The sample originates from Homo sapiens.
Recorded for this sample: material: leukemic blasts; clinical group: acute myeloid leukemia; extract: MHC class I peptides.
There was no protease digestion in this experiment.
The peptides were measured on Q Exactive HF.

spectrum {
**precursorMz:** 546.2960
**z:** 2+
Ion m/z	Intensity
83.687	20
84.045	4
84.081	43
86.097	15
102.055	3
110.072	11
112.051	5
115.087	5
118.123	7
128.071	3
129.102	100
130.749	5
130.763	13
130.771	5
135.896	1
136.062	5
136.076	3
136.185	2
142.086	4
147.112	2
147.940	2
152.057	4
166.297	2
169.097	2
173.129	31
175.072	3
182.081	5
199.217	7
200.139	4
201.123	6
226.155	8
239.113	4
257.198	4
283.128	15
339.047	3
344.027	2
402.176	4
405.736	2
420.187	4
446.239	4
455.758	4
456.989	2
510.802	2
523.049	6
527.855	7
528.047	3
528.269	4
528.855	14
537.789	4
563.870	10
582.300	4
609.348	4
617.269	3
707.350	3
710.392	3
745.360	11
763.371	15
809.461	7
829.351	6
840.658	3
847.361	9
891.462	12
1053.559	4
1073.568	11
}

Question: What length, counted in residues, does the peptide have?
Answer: It has 9 residues.

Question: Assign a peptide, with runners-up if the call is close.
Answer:
- SLKKNTHTY - confident, 99%

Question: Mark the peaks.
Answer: 182.081 is y1; 283.128 is y2; 420.187 is y3; 763.371 is y6; 891.462 is y7; 446.239 is y7^2+; 201.123 is b2; 809.461 is b7; 455.758 is b8^2+; 402.176 is y3-H2O; 617.269 is y5-H2O; 745.360 is y6-H2O; 173.129 is a2; 84.081 is imm. K-NH3; 86.097 is imm. L/I; 110.072 is imm. H; 136.076 is imm. Y

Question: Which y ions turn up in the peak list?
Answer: y1, y2, y3, y6 and y7.